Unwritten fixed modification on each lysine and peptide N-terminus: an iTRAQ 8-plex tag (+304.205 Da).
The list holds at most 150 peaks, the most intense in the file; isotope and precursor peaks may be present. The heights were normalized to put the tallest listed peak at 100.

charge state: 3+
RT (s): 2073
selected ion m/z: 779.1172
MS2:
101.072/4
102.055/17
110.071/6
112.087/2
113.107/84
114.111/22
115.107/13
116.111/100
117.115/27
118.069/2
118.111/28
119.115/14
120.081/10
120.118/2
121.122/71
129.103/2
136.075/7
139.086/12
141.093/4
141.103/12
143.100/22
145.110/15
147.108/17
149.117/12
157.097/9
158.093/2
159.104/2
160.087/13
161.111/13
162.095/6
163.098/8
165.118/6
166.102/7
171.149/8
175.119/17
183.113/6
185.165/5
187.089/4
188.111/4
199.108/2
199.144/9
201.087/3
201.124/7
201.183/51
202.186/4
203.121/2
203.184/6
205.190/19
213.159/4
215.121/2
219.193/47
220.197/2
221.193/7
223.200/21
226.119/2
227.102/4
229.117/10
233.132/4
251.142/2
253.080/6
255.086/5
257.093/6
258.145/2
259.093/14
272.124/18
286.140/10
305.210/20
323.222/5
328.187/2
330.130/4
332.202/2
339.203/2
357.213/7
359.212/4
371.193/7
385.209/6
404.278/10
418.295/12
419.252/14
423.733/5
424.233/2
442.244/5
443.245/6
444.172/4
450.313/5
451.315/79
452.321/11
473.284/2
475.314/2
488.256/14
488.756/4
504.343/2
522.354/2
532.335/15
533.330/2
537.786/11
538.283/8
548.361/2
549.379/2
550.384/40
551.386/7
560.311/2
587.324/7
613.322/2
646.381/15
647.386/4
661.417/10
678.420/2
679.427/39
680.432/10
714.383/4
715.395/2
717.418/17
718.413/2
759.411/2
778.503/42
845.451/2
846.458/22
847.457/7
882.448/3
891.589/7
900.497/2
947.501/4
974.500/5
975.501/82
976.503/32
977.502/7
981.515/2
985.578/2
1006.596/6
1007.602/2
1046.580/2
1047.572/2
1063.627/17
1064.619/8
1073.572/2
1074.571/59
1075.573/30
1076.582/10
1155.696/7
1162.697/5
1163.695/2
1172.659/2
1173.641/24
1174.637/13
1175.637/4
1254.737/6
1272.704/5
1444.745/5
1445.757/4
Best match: NINAEEVVVGDLVEVK
Assignment confidence: high
Alternative assignments: none found
Modified residues: only the fixed ones | Molecular formula: C89[13C]14H175N25[15N]2O33 | Precursor error: +1.8 ppm | Intensity explained: 64% | Residues whose order the peaks leave open: L12-V13
What each peak is:
ion	m/z
y1	451.315
y2	550.384
y3	679.427
y6	1006.596
y7	1063.627
y8	1162.697
b1	419.252
b2	532.335
b3	646.381
b4	717.418
b5	846.458
b6	975.501
b7	1074.571
b8	1173.641
b9	1272.704
b11	1444.745
y3-H2O	661.417
a2	504.343
a6	947.501
a7	1046.580
int(VG-CO)	129.103
int(VG)	157.097
int(VV-CO)	171.149
int(LV-CO)	185.165
int(VV)	199.144
int(AE)	201.087
int(EV-CO)	201.124
int(LV)	213.159
int(EV)	229.117
int(EE)	259.093
int(VGD)	272.124
int(GDL)	286.140
int(EVV)	328.187
int(AEE)	330.130
int(VVGD)	371.193
int(VGDL)	385.209
int(NAEE)	444.172
immonium E	102.055
cleaved tag	305.210
reporter ion	113.107
reporter ion	114.111
reporter ion	115.107
reporter ion	116.111
reporter ion	117.115
reporter ion	118.111
reporter ion	119.115
reporter ion	120.118
reporter ion	121.122
y1 13C	452.321
y2 13C	551.386
b3 13C	647.386
y3 13C	680.432
b5 13C	847.457
b6 13C	976.503
b6 13C2	977.502
y6 13C	1007.602
b7 13C	1075.573
b7 13C2	1076.582
y8 13C	1163.695
b8 13C	1174.637
b8 13C2	1175.637
b11 13C	1445.757

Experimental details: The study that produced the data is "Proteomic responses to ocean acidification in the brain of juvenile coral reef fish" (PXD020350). The sample under study is from Acanthochromis polyacanthus. enzyme=trypsin. Instrument for these spectra: Q Exactive HF.